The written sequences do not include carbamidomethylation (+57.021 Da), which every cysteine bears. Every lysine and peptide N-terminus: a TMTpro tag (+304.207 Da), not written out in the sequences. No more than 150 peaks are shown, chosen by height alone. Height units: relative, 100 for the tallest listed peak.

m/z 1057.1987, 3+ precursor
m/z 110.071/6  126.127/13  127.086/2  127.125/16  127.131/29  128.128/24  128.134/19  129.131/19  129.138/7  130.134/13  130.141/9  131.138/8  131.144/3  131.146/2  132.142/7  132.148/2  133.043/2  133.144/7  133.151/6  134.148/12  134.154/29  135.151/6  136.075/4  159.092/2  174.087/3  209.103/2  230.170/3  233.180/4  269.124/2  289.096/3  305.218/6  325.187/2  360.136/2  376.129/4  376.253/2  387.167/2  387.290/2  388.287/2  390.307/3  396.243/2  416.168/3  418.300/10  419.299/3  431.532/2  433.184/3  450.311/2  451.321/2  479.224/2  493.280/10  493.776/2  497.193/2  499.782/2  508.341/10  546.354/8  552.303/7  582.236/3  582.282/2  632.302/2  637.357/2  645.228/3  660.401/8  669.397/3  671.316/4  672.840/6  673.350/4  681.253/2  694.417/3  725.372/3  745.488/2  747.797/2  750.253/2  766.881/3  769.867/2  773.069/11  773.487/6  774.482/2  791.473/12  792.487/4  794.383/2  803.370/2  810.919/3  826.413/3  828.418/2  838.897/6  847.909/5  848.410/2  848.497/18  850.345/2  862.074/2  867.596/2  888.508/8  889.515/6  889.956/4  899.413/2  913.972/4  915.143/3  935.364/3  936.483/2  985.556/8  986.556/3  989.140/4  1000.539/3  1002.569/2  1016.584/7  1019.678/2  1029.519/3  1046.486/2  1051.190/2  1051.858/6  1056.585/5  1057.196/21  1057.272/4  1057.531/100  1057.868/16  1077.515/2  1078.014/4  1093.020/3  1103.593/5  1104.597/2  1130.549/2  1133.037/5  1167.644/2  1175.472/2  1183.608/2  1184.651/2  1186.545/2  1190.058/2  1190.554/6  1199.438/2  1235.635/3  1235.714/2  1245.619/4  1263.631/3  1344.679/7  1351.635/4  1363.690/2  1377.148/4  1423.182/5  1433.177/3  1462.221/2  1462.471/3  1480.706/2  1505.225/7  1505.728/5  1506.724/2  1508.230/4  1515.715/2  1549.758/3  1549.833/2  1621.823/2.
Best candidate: IQNLDQSCQGTYICQAHGPWGK (99%)
Mods: only the fixed ones; Elemental formula: C125[13C]14H215N35[15N]4O41S2; Calculated monoisotopic mass: 3168.5730 Da; Share of listed intensity explained: 57%; Bonds covered: 18 of 21
Fragment annotation: immonium H at 110.071 | reporter at 126.127 | reporter at 127.125 | reporter at 127.131 | reporter at 128.128 | reporter at 128.134 | reporter at 129.131 | reporter at 129.138 | reporter at 130.134 | reporter at 130.141 | reporter at 131.138 | reporter at 131.144 | reporter at 131.146 | reporter at 132.142 | reporter at 132.148 | immonium C(cam) at 133.043 | reporter at 133.144 | reporter at 133.151 | reporter at 134.148 | reporter at 134.154 | reporter at 135.151 | immonium Y at 136.075 | immonium W at 159.092 | internal AH at 209.103 | internal CQ at 289.096 | internal CQA at 360.136 | internal QSC at 376.129 | a(1) at 390.307 | y(4)²⁺ at 396.243 | b(1) at 418.300 | y(1) at 451.321 | y(6)²⁺ at 493.280 | internal CQAH at 497.193 | y(2) at 508.341 | b(2) at 546.354 | b(3) at 660.401 | y(9)²⁺ at 672.840 | y(3) at 694.417 | a(4) at 745.488 | b(4) at 773.487 | y(4) at 791.473 | y(11)²⁺ at 810.919 | y(5) at 848.497 | b(5) at 888.508 | b(5)+i at 889.515 | y(13)²⁺ at 889.956 | y(6) at 985.556 | y(6)+i at 986.556 | b(6) at 1016.584 | prec-H2O³⁺ at 1051.190 | prec³⁺ at 1057.196 | y(16)²⁺ at 1077.515 | y(16)²⁺+i at 1078.014 | b(7) at 1103.593 | b(7)+i at 1104.597 | y(17)-NH3²⁺ at 1133.037 | y(8) at 1184.651 | b(18)²⁺ at 1190.058 | y(18)-NH3²⁺ at 1190.554 | a(8) at 1235.635 | b(8)-H2O at 1245.619 | b(8) at 1263.631 | y(9) at 1344.679 | b(21)-NH3²⁺ at 1351.635 | b(11) at 1549.758

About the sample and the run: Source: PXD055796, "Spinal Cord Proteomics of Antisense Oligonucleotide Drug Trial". Organism: Homo sapiens. Sample details: run type: fraction series; material: spinal cord tissue; extract: high-pH reversed-phase peptide fraction; fraction: 05. The protein sample was treated with trypsin for digestion. Fragmentation: HCD; instrument: Orbitrap Astral.